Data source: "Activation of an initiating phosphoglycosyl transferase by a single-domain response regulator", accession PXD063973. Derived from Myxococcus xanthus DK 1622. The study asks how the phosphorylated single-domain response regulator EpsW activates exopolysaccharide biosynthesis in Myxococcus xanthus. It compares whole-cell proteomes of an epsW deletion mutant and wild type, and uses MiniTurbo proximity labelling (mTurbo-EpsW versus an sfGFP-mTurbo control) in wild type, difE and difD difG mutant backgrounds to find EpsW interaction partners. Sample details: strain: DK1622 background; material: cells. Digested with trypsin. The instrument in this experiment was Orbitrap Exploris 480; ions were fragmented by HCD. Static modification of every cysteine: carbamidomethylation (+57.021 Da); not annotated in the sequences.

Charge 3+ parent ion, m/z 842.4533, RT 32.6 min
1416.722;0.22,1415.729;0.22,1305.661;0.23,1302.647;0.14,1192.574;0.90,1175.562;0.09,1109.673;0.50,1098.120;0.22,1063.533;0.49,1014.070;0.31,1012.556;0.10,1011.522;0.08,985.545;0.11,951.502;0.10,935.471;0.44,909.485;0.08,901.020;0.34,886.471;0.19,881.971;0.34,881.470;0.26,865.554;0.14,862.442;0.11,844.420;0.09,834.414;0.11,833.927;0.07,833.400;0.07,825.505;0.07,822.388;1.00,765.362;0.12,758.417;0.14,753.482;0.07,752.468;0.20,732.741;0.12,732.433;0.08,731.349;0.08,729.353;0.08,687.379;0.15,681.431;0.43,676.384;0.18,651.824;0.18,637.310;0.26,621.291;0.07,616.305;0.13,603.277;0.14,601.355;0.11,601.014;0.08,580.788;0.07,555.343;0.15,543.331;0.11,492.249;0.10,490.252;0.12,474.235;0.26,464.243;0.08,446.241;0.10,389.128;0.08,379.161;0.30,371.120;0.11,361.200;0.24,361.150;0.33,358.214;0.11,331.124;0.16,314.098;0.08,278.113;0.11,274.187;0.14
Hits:
- SNEPAPEPLINVELLQTHPASLR, low, 60%
Observed mass: 2524.338 Da
What each peak is: {"314.098": "b3-NH3", "331.124": "b3", "358.214": "y3-NH3", "446.241": "y8-H2O++", "543.331": "y5", "901.020": "y16++", "909.485": "y8", "1014.070": "y18++", "1098.120": "y20++"}
Probable second peptide in the scan: EVANADWVLDAAGTQVQAGDAVVAR, 3+, precursor 842.76. Ions: y7 687.379, y8 758.417, y9 886.471, y10 985.545